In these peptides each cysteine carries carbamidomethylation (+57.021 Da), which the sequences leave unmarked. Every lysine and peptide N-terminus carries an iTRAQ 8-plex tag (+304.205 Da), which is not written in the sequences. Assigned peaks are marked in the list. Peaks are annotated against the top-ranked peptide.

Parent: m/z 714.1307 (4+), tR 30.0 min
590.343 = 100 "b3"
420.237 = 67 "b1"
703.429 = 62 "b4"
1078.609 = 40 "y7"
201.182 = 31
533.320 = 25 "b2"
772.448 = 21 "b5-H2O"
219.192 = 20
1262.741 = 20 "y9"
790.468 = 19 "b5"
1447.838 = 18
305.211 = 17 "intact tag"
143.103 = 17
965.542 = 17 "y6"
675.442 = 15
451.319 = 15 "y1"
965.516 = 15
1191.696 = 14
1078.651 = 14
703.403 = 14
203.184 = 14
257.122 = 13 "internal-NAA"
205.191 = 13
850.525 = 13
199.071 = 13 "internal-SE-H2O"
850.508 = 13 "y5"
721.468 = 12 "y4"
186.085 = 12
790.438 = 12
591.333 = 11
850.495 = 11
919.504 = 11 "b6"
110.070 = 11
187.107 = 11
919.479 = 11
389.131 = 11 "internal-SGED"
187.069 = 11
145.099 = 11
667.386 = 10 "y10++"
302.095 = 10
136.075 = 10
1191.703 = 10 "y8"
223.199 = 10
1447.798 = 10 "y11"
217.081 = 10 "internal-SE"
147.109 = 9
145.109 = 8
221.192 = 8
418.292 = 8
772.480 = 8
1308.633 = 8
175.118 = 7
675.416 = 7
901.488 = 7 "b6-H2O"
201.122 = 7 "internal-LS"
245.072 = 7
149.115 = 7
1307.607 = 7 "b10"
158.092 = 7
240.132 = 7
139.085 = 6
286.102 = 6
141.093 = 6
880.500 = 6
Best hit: DLGLSESGEDVNAAILDEGGRK - almost certain
Theoretical neutral mass: 2852.4977 Da
Precursor error: -1.4 ppm
Explained intensity: 55%
Backbone bonds with an ion: 16 of 21
Protein match: Protein disulfide-isomerase (PDIA4, A0ABI8A4T8)
Position in protein: 614-635
Residues whose order the peaks leave open: S7-D10, G19-R21

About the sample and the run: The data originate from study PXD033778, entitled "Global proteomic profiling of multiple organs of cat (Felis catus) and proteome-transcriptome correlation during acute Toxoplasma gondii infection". The biological source of the sample is Felis catus. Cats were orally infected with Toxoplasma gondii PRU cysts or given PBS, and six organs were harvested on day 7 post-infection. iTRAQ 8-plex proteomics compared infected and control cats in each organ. Digestion: trypsin. Recorded on TripleTOF 5600.